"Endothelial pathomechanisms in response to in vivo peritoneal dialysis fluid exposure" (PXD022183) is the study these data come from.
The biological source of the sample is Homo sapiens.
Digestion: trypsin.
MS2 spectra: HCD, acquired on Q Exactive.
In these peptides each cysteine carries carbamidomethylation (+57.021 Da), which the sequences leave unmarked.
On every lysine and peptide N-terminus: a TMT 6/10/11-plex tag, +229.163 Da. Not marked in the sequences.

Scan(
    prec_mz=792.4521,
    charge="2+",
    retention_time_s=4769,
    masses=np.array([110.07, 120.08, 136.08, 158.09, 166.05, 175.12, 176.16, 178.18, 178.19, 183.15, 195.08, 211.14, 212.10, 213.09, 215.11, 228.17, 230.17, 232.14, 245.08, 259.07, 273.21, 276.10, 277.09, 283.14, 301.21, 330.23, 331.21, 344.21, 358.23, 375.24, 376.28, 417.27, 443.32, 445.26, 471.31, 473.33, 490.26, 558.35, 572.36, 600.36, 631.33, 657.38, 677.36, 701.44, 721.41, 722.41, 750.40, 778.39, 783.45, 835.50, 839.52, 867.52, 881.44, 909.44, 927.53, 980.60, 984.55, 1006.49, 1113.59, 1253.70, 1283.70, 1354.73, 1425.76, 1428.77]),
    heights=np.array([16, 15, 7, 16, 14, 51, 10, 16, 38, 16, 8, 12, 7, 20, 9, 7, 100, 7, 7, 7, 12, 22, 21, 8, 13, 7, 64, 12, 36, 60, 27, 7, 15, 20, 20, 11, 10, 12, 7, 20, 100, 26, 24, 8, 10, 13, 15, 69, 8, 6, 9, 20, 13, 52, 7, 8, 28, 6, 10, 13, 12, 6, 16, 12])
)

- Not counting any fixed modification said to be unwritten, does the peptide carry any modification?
  Negative.

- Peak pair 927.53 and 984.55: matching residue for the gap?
  gap=57.02; residue=glycine (G); residue mass=57.02

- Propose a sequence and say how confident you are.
  AGIEGPLLASDVGR
Chance of being right: 0.99

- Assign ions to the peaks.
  {"230.17": "cleaved tag", "331.21": "y3", "175.12": "y1", "358.23": "b2", "984.55": "y10", "657.38": "b5", "600.36": "b4", "471.31": "b3", "867.52": "b7", "158.09": "y1-NH3", "443.32": "a3", "301.21": "b1", "1253.70": "b11", "273.21": "a1", "1283.70": "y13", "1113.59": "y11", "839.52": "a7", "215.11": "y2-NH3", "980.60": "b8", "783.45": "prec-H2O++", "572.36": "a4", "330.23": "a2", "927.53": "y9", "232.14": "y2"}

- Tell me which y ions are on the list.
  y1, y2, y3, y9, y10, y11 and y13.